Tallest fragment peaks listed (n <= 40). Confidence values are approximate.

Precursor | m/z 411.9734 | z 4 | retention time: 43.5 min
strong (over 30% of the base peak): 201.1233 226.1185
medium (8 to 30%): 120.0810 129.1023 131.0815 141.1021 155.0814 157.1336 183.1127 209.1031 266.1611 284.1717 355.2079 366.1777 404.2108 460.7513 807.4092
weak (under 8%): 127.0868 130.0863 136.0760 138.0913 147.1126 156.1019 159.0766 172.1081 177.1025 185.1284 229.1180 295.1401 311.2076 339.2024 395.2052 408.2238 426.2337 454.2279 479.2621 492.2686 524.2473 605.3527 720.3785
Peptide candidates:
1) DLPGALSALSDLHAHK (0.99)
Formula: C72H117N21O23
Monoisotopic mass: 1643.8631 Da
Matched intensity: 78%
Cleavages seen: 10 of 15
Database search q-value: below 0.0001
Neutral mass: 1643.864 Da
Specificity: one end was not made by the enzyme
Residues the ladder does not order: D1-L2, P3-A5, L6-A8
Matched peaks: 127.0868 is internal-PG-CO, 129.1023 is y1-H2O+, 130.0863 is y1-NH3+, 131.0815 is internal-SA-CO, 147.1126 is y1+, 155.0814 is internal-PG, 157.1336 is internal-AL-CO, 159.0766 is internal-SA, 185.1284 is internal-AL, 201.1233 is a2+, 209.1031 is internal-HA, 226.1185 is internal-PGA, 229.1180 is b2+, 266.1611 is y2-H2O+, 284.1717 is y2+, 339.2024 is internal-LPGA, 355.2079 is y3+, 366.1777 is internal-DLH, 395.2052 is y7-H2O++, 404.2108 is y7++, 426.2337 is a5+, 454.2279 is b5+, 460.7513 is y8++, 492.2686 is y4+, 605.3527 is y5+, 720.3785 is y6+, 807.4092 is y7+

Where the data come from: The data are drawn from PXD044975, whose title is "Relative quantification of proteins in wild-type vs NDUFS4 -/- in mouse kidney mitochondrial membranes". Source species: Mus musculus. Kidney mitochondrial membranes (20 µg) digested with trypsin in 0.5% deoxycholate for 48 h; deoxycholate removed by ethyl acetate extraction; nano C18 reverse-phase LC, 84 min gradient; Q Exactive Plus, HCD top-10 DDA, label-free. Recorded for this sample: material: kidney mitochondrial membranes; genotype: wild type; health: healthy; time: age 4-5 weeks. Proteins were proteolysed with trypsin. Fragmentation mode: HCD.